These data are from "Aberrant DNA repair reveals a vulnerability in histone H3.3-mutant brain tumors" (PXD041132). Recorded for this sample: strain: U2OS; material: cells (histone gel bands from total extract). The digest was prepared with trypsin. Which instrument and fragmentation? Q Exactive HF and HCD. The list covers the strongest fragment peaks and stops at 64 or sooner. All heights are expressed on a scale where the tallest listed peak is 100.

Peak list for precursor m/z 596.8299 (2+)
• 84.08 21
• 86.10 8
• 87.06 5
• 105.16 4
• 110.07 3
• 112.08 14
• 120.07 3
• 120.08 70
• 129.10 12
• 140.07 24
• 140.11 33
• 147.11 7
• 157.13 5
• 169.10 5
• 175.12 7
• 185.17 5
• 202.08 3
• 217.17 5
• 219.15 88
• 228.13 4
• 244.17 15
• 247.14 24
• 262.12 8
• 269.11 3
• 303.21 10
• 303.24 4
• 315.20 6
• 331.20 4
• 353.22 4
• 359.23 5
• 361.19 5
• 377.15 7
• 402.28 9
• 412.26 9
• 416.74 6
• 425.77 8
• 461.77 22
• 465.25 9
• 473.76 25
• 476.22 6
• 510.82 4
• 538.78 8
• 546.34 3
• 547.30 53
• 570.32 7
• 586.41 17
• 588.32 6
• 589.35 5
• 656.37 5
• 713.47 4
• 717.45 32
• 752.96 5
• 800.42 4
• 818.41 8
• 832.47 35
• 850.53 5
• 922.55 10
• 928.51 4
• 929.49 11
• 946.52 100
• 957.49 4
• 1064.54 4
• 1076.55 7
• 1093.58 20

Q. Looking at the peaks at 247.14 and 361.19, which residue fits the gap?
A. They sit 114.05 apart, and that matches asparagine (N) (residue mass 114.04).

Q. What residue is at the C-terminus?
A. Lysine, K.

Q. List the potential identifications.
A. VFNDMK(prop)VRK (highly likely, 90%)

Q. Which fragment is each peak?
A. Imm-K-NH3 (84.08); Imm-N (87.06); Imm-F (120.08); y1-H2O+ (129.10); y1+ (147.11); a2+ (219.15); b2+ (247.14); internal FN (262.12); y2+ (303.21); y5++ (359.23); b3+ (361.19); internal FND (377.15); y3+ (402.28); y6++ (416.74); y7-NH3++ (465.25); y7++ (473.76); b4+ (476.22); y8-NH3++ (538.78); y8++ (547.30); y4+ (586.41); precursor-NH3++ (588.32); y5+ (717.45); y6+ (832.47); y7-H2O+ (928.51); y7-NH3+ (929.49); y7+ (946.52); y8-NH3+ (1076.55); y8+ (1093.58)